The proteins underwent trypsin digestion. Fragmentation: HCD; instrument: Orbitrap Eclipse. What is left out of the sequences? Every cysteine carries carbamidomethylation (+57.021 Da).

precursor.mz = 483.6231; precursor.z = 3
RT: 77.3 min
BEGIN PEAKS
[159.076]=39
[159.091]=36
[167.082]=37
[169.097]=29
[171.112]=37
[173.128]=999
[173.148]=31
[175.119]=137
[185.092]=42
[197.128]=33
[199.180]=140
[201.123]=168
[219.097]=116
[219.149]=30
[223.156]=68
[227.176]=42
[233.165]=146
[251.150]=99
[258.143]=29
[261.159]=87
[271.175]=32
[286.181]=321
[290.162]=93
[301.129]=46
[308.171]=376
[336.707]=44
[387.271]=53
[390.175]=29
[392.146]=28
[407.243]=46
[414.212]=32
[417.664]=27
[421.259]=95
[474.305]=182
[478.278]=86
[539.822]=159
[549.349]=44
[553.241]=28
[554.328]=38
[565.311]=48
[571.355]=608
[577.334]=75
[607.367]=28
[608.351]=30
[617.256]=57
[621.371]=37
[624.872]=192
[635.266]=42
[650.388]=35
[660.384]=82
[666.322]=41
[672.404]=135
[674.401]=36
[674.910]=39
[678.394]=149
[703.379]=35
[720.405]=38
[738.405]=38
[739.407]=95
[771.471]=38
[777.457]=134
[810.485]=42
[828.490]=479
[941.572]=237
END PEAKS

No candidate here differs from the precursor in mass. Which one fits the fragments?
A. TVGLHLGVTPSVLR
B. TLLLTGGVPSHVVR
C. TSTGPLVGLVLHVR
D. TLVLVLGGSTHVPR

A, that is, TVGLHLGVTPSVLR.

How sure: near certain
Peak identities: 175.119 is y1; 387.271 is y3; 474.305 is y4; 571.355 is y5; 286.181 is y5++; 672.404 is y6; 336.707 is y6++; 771.471 is y7; 828.490 is y8; 941.572 is y9; 539.822 is y10++; 624.872 is y12++; 674.401 is y13++; 201.123 is b2; 258.143 is b3; 621.371 is b6; 678.394 is b7; 777.457 is b8; 271.175 is y2-NH3; 554.328 is y5-NH3; 810.485 is y8-H2O; 660.384 is b7-H2O; 173.128 is a2; 167.082 is internal PS-H2O; 171.112 is internal GL; 185.092 is internal PS; 223.156 is internal LH-CO; 251.150 is internal LH; 308.171 is internal GLH; 407.243 is internal VGLH